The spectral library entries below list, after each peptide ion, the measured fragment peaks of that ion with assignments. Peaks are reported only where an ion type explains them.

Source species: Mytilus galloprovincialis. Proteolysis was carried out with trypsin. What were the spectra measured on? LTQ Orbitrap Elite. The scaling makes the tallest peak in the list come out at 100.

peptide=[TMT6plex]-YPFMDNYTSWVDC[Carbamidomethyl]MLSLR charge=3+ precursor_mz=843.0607
104.052  21 imm(M)
136.076  72 imm(Y)
159.092  97 imm(W)
175.119  30 y1
230.170  100 whole tag
271.175  13 y2-NH3
365.238  20 a1
393.233  89 b1
407.101  13 internal DC[Carbamidomethyl]M
602.331  21 y5-NH3
609.361  26 a3
637.354  72 b3
768.389  22 b4
779.385  15 y6
883.421  98 b5
894.412  49 y7
993.477  53 y8
997.454  24 b6
Probability: 99%